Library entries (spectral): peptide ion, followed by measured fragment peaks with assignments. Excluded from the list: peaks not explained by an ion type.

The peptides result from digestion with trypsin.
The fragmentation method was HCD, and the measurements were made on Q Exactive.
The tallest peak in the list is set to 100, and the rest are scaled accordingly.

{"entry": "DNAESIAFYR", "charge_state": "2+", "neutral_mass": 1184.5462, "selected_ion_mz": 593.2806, "peak_mz": [84.044, 86.097, 88.040, 102.055, 120.081, 136.076, 157.134, 173.092, 173.129, 175.119, 185.129, 201.086, 201.123, 202.082, 212.066, 213.050, 230.077, 284.088, 301.113, 338.181, 485.251, 556.288, 669.373, 756.403, 885.445, 956.483], "rel_int": [17, 94, 17, 13, 23, 21, 13, 8, 17, 48, 19, 11, 11, 15, 15, 14, 98, 9, 31, 17, 19, 62, 30, 100, 53, 33], "label": ["E-H2O immonium", "L/I immonium", "a1", "E immonium", "F immonium", "Y immonium", "int(IA-CO)", "int(AE-CO)", "int(SI-CO)", "y1", "int(IA)", "int(AE)", "int(SI)", "a2", "b2-H2O", "b2-NH3", "b2", "b3-NH3", "b3", "y2", "y3", "y4", "y5", "y6", "y7", "y8"]}
ID confidence: confident

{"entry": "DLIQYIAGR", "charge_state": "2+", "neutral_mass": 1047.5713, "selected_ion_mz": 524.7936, "peak_mz": [84.045, 86.097, 88.040, 101.071, 136.076, 158.093, 175.119, 201.123, 229.118, 232.140, 242.150, 303.177, 342.202, 405.213, 410.735, 416.261, 579.324, 633.325, 690.357, 707.383, 820.467], "rel_int": [4, 100, 3, 6, 5, 3, 8, 52, 50, 7, 14, 14, 7, 3, 2, 14, 45, 2, 10, 50, 16], "label": ["Q-NH3 immonium", "L/I immonium", "a1", "Q immonium", "Y immonium", "y1-NH3", "y1", "a2", "b2", "y2", "int(IQ)", "y3", "b3", "int(IQY)", "y7++", "y4", "y5", "b5", "y6-NH3", "y6", "y7"]}
ID confidence: confident

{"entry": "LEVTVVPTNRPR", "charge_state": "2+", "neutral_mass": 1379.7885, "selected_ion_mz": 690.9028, "peak_mz": [102.056, 112.088, 173.128, 175.119, 183.113, 201.123, 215.139, 243.134, 272.172, 282.182, 300.193, 342.201, 370.712, 420.246, 425.238, 443.251, 514.328, 520.306, 524.307, 542.321, 569.838, 623.381, 634.363, 641.385, 681.904, 723.389, 740.416, 822.456, 839.485, 938.555, 1022.569, 1039.605], "rel_int": [7, 7, 6, 36, 6, 17, 24, 67, 19, 10, 9, 14, 22, 13, 31, 23, 7, 22, 33, 24, 83, 6, 13, 6, 20, 49, 100, 23, 40, 12, 10, 16], "label": ["E immonium", "R-NH3 immonium", "int(VT-CO)", "y1", "int(VT-H2O)", "int(VT)", "a2", "b2", "y2", "int(VTV-H2O)", "int(VTV)", "b3", "y6++", "y7++", "b4-H2O", "b4", "a5", "y9++", "b5-H2O", "b5", "y10++", "b6-H2O", "y11++", "b6", "prec-H2O++", "y6-NH3", "y6", "y7-NH3", "b8", "y8", "y9-NH3", "y9"]}
ID confidence: confident